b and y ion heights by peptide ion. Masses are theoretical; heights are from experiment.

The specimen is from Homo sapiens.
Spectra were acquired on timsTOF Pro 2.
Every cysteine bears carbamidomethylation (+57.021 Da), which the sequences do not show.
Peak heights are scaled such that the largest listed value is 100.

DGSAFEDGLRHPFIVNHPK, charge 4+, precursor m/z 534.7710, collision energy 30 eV
244.17 : 82 <y2>, 331.12 : 54 <b4>, 381.22 : 100 <y3>, 476.27 : 54 <y8++>, 495.27 : 58 <y4>, 593.27 : 54 <b11++>
594.34 : 68 <y5>, 607.24 : 52 <b6>, 707.42 : 88 <y6>, 707.91 : 55 <y12++>, 765.42 : 40 <y13++>, 829.94 : 70 <y14++>
854.49 : 43 <y7>, 903.48 : 34 <y15++>, 938.99 : 48 <y16++>, 951.54 : 36 <y8>, 1048.47 : 38 <b10>

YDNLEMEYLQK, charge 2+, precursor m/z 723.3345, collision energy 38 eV
388.26 : 58 <y3>, 393.14 : 54 <b3>, 506.22 : 56 <b4>, 551.32 : 76 <y4>, 635.27 : 100 <b5>, 680.36 : 44 <y5>
811.40 : 33 <y6>, 940.44 : 44 <y7>, 1053.53 : 54 <y8>, 1167.57 : 40 <y9>, 1282.60 : 26 <y10>, 1299.56 : 25 <b10>

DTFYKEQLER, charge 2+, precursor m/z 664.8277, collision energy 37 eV
217.08 : 56 <b2>, 364.15 : 40 <b3>, 417.25 : 44 <y3>, 545.30 : 80 <y4>, 674.35 : 95 <y5>, 802.44 : 79 <y6>
912.41 : 47 <b7>, 965.51 : 100 <y7>, 1112.57 : 65 <y8>, 1154.54 : 51 <b9>

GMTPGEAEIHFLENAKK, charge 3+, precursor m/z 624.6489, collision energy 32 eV
290.12 : 33 <b3>, 460.29 : 28 <y4>, 493.77 : 33 <y8++>, 589.33 : 20 <y5>, 642.31 : 30 <b12++>, 644.27 : 37 <b7>
650.36 : 64 <y11++>, 702.41 : 26 <y6>, 714.88 : 26 <y12++>, 743.39 : 40 <y13++>, 791.91 : 100 <y14++>, 842.44 : 58 <y15++>
849.48 : 38 <y7>, 986.54 : 22 <y8>, 1228.67 : 24 <y10>

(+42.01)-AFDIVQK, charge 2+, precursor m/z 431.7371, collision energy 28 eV
261.12 : 88 <b2>, 374.24 : 83 <y3>, 376.15 : 26 <b3>, 489.23 : 69 <b4>, 602.35 : 100 <y5>, 716.36 : 35 <b6>